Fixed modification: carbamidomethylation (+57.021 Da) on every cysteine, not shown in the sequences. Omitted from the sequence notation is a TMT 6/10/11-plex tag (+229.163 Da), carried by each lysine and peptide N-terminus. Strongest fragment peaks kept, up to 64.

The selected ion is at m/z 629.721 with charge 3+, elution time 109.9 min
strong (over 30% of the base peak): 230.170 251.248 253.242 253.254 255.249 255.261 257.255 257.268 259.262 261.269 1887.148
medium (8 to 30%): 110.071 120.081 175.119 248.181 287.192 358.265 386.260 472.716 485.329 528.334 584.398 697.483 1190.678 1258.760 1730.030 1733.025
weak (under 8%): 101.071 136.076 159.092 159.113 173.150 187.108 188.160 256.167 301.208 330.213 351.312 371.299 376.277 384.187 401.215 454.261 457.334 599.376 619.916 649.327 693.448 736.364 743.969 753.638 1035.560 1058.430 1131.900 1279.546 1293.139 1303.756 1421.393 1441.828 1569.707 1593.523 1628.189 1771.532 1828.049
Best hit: GVVVIPKSFTPER (99%)
Mods: only the fixed ones
Formula: C82[13C]8H149N19[15N]2O22
Theoretical neutral mass: 1886.1395 Da
Explained intensity: 28%
Backbone bonds with an ion: 10 of 12
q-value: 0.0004
From protein: Aldo-keto reductase family 1 member D1 (A0A3Q2CBN5)
Taxon: Cyprinodon variegatus
Measured neutral mass: 1886.141 Da
Residues whose order the peaks leave open: P6-K7, P11-E12
Assignments:
175.119  y1 +R
401.215  y3 +PE
649.327  y5 +FT
736.364  y6 +S
1190.678  y8 +PK
1303.756  y9 +I
287.192  b1 +G
386.260  b2 +V
485.329  b3 +V
584.398  b4 +V
697.483  b5 +I
619.916  b8 2+ +PKS
693.448  b9 2+ +F
743.969  b10 2+ +T
384.187  y3-NH3
358.265  a2
457.334  a3
1887.148  p
120.081  Imm-F
230.170  cleaved tag

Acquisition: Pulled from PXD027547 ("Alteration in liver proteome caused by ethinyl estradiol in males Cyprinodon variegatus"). The sample material stems from Cyprinodon variegatus. The protease used was trypsin. Mass spectrometer: LTQ Orbitrap Elite.